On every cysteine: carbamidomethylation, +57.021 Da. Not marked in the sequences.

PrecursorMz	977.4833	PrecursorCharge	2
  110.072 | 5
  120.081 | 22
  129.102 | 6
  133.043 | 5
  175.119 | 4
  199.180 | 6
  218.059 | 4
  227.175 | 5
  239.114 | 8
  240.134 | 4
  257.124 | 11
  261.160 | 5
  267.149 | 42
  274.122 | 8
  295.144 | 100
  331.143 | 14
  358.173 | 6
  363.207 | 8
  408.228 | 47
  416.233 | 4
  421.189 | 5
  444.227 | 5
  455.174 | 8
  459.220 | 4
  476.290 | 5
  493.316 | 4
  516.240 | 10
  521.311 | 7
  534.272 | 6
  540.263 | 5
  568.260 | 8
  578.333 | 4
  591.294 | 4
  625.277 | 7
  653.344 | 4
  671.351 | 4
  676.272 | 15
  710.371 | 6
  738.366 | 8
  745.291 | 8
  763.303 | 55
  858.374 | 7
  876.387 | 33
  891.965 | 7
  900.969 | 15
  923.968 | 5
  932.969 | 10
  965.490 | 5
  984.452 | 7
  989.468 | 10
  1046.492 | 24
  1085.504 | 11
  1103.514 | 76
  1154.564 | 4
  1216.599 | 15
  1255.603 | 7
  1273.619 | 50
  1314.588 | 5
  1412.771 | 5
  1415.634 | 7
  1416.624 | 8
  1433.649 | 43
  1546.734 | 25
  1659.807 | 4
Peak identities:
y2+ 257.12
y3+ 358.17
y4+ 459.22
y5+ 516.24
y6+ 676.27
y7+ 763.30
y8+ 876.39
y9+ 989.47
y10+ 1046.49
y11+ 1103.51
y12+ 1216.60
y13+ 1273.62
y14+ 1433.65
y15+ 1546.73
y16+ 1659.81
b2+ 295.14
b3+ 408.23
b4+ 521.31
b6+ 738.37
b9+ 965.49
y2-H2O+ 239.11
y7-H2O+ 745.29
y8-H2O+ 858.37
y11-H2O+ 1085.50
y13-H2O+ 1255.60
y14-H2O+ 1415.63
a2+ 267.15
a4+ 493.32
a6+ 710.37
int IL-CO 199.18
int CG 218.06
int IL 227.18
int FI 261.16
int LC 274.12
int LCG 331.14
int ILCG 444.23
int FILC 534.27
immonium H 110.07
immonium F 120.08
immonium C(cam) 133.04
Leading candidate: FFILCGLGGIISCGTTHT
P(correct): 0.99
Modified residues: only the fixed ones
Matched intensity: 83%
Backbone bonds with an ion: 15 of 17
Neutral mass: 1952.952 Da
Order not fixed by the main ion series: H17-T18

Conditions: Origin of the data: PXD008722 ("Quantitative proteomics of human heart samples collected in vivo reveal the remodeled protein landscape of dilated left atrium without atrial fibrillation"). Sample origin: Homo sapiens. The peptides come from proteins digested with trypsin. The spectra come from Q Exactive, and fragmentation was by HCD.